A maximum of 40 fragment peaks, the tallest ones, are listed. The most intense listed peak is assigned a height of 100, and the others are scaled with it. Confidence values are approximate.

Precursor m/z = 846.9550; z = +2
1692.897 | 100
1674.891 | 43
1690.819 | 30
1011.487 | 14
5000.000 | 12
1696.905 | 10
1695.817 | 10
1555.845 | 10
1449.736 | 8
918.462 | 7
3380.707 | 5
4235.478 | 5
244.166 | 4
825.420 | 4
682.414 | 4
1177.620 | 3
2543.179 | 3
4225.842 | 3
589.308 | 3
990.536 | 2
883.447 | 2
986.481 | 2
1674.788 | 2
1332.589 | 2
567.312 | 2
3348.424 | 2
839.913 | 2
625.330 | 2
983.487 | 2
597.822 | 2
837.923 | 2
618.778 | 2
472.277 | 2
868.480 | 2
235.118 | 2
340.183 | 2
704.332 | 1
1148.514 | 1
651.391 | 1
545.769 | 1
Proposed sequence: HPINTYVGEPIEVPK [very likely, 90%]
Precursor error: +4.2 ppm | Share of listed intensity explained: 47% | Bond coverage: 6 of 14 | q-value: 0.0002 | Measured neutral mass: 1691.895 Da
Peak labels:
235.118: b2
244.166: y2
472.277: y4
545.769: b10-H2O^2
682.414: y6
825.420: b7
868.480: y8
1011.487: b9
1449.736: b13
1555.845: y14
1692.897: p

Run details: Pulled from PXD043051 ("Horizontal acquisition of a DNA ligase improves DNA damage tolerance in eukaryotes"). Organism: Adineta vaga. Experimental condition: material: whole animal soluble protein extract. Digestion was done with trypsin. Spectra were acquired on timsTOF Pro.